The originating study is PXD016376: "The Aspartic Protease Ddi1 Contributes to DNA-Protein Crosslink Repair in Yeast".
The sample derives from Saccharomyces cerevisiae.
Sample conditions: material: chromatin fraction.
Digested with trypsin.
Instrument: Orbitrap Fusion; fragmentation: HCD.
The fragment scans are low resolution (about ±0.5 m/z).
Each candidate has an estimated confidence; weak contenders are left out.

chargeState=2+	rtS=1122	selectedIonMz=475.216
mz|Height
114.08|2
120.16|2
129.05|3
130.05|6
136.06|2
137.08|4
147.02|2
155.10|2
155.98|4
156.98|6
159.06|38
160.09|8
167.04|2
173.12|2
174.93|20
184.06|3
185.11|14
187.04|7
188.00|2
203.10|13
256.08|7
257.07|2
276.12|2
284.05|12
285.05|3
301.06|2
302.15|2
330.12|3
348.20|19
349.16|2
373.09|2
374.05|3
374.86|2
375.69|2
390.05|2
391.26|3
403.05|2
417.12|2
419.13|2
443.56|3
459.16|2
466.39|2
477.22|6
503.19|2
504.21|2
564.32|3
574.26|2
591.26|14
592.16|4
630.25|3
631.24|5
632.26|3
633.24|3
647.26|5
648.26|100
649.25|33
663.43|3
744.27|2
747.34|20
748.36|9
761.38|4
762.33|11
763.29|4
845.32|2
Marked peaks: y1+ (185.11), y2+ (348.20), y3+ (477.22), y4+ (591.26), y5+ (648.26), y6+ (747.34), b2+ (203.10), y1-H2O+ (167.04), y2-H2O+ (330.12), y3-H2O+ (459.16), y5-H2O+ (630.25), y5-NH3+ (631.24), b3-H2O+ (284.05), a2+ (174.93), Imm-Y (136.06), y4+ iso1 (592.16), y5-NH3+ iso1 (632.26), y5+ iso1 (649.25), y6+ iso1 (748.36)
Ranking:
1) DSVGNEYR[Label:13C(6)15N(4)] | 99%
Modifications: a heavy SILAC label on R8; Elemental formula: C32[13C]6H58N8[15N]4O16; Explained intensity: 62%; Bond coverage: 6 of 7; Source protein: Endoplasmic reticulum vesicle protein 25 (ERV25, P54837); Position in protein: 68-75; Precursor neutral mass: 948.417 Da